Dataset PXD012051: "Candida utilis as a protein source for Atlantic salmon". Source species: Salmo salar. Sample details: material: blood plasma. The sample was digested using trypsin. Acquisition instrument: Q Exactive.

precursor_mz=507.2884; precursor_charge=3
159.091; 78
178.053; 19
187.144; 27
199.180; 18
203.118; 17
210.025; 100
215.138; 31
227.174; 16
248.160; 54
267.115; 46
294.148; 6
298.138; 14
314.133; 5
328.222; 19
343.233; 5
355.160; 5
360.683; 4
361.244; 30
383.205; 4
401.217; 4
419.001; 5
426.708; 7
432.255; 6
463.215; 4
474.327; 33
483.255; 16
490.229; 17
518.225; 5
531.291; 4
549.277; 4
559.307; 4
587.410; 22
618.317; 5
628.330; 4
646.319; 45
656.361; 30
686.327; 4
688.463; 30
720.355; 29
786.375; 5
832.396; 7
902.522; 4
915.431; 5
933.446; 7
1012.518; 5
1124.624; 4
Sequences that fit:
1. KPAEGYWTIILTK, probability 99%
Modifications: none; Elemental formula: C73H114N16O19; Calculated mass: 1518.8446 Da; Precursor mass error: -0.8 ppm; Explained intensity: 58%; Protein match: Leucine-rich repeat-containing protein DDB_G0290503 isoform X1 (LOC106569441, A0ABM3CUI0); Protein positions: 2224-2236; Precursor neutral mass: 1518.843 Da; Termini: one end was not made by the enzyme; Residues the ladder does not order: K1-G5, T12-K13
Explained peaks: 159.091: Imm-W; 187.144: internal-TI-CO; 199.180: internal-II-CO; 215.138: internal-TI; 227.174: internal-II; 248.160: y2+; 298.138: internal-PAE; 328.222: internal-TII; 343.233: y3-H2O+; 355.160: internal-PAEG; 361.244: y3+; 383.205: internal-WTI-H2O; 401.217: internal-WTI; 474.327: y4+; 483.255: b5+; 518.225: internal-PAEGY; 587.410: y5+; 646.319: b6+; 688.463: y6+; 832.396: b7+; 915.431: b8-H2O+; 933.446: b8+